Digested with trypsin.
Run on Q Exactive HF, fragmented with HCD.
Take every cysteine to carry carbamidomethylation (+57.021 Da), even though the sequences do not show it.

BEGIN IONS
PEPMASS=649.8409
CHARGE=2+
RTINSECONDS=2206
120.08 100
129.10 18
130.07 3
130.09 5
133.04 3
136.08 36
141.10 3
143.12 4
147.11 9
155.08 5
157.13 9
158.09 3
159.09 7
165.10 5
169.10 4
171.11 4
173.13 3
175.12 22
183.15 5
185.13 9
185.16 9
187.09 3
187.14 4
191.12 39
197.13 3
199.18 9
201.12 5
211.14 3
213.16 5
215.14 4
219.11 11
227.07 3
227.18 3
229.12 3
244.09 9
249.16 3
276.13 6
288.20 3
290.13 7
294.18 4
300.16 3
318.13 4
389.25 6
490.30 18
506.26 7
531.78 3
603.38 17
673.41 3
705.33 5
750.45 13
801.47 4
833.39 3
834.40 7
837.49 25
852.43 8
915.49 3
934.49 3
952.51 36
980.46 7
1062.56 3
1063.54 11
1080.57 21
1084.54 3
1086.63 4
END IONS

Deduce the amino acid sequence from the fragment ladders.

Precursor: m/z 649.8409; charge: 2+; neutral mass: 1297.667 Da.

y series, read from the C-terminus, starting from water plus a proton (19.018):
y1 175.12: +156.10 = R
y2 288.20: +113.08 = L/I
y3 389.25: +101.05 = T
y4 490.30: +101.05 = T
y5 603.38: +113.08 = L/I
y6 750.45: +147.07 = F
y7 837.49: +87.04 = S
y8 952.51: +115.02 = D
y9 1080.57: +128.06 = Q
Remainder from the last y ion to MH+: 218.10 = a gap consistent with A + F

Together the steps give [218.10 Da]QDSFLTTLR, with each open stretch written as its mass. Each L may be isoleucine.

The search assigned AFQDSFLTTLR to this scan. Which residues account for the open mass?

Gap 218.10 -> AF (218.106)
Total: 1297.667 Da calculated, 1297.667 Da from the precursor.

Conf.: 99%
Peak identities:
ion	m/z
imm F	120.08
y1-NH3	158.09
y1	175.12
internal LT-CO	187.14
a2	191.12
internal LT-H2O	197.13
internal LT	215.14
b2	219.11
internal QD	244.09
internal FQ	276.13
y2	288.20
y3	389.25
y4	490.30
y9-H2O^2	531.78
y5	603.38
y6	750.45
y7	837.49
y8	952.51
y9-H2O	1062.56
y9-NH3	1063.54
y9	1080.57